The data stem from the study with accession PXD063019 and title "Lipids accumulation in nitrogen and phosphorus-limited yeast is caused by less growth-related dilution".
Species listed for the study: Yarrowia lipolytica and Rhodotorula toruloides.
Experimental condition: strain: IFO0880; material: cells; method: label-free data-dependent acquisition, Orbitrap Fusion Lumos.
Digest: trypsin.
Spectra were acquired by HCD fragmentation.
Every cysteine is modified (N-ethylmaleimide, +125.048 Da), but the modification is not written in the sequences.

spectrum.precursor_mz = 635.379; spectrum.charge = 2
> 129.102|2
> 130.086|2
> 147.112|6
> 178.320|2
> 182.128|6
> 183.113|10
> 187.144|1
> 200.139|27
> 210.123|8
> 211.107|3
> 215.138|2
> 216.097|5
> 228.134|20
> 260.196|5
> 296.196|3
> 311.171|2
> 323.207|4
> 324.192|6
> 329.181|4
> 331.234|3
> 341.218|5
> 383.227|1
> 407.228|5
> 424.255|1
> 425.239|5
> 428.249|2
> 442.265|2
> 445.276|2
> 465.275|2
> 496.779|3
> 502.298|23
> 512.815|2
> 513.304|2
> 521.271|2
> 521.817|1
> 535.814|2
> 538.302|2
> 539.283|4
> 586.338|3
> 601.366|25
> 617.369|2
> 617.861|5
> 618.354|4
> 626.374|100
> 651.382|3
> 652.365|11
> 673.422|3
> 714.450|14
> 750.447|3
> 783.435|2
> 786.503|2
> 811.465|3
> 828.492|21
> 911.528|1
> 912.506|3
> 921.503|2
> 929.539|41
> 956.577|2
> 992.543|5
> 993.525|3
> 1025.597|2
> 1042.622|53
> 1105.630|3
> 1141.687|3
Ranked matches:
* QVITNLVGNAIK	99%
Modified residues: none
Elemental formula: C56H100N16O17
Calculated mass: 1268.7452 Da
Explained intensity: 88%
Backbone bonds with an ion: 11 of 11
Precursor neutral mass: 1268.743 Da
Fragment matches:
> 129.102|2 y1-H2O
> 130.086|2 y1-NH3
> 147.112|6 y1
> 178.320|2 n/a
> 182.128|6 n/a
> 183.113|10 n/a
> 187.144|1 int. IT-CO
> 200.139|27 a2
> 210.123|8 b2-H2O
> 211.107|3 b2-NH3
> 215.138|2 int. IT
> 216.097|5 int. TN
> 228.134|20 b2
> 260.196|5 y2
> 296.196|3 n/a
> 311.171|2 int. ITN-H2O
> 323.207|4 b3-H2O
> 324.192|6 b3-NH3
> 329.181|4 int. ITN
> 331.234|3 y3
> 341.218|5 b3
> 383.227|1 n/a
> 407.228|5 n/a
> 424.255|1 b4-H2O
> 425.239|5 b4-NH3
> 428.249|2 y4-NH3
> 442.265|2 b4
> 445.276|2 y4
> 465.275|2 y9²⁺
> 496.779|3 n/a
> 502.298|23 y5
> 512.815|2 y10-H2O²⁺
> 513.304|2 y10-NH3²⁺
> 521.271|2 n/a
> 521.817|1 y10²⁺
> 535.814|2 n/a
> 538.302|2 b5-H2O
> 539.283|4 b5-NH3
> 586.338|3 n/a
> 601.366|25 y6
> 617.369|2 n/a
> 617.861|5 n/a
> 618.354|4 n/a
> 626.374|100 prec-H2O²⁺
> 651.382|3 b6-H2O
> 652.365|11 b6-NH3
> 673.422|3 n/a
> 714.450|14 y7
> 750.447|3 b7-H2O
> 783.435|2 n/a
> 786.503|2 n/a
> 811.465|3 y8-NH3
> 828.492|21 y8
> 911.528|1 y9-H2O
> 912.506|3 y9-NH3
> 921.503|2 n/a
> 929.539|41 y9
> 956.577|2 n/a
> 992.543|5 b10-H2O
> 993.525|3 b10-NH3
> 1025.597|2 y10-NH3
> 1042.622|53 y10
> 1105.630|3 b11-H2O
> 1141.687|3 y11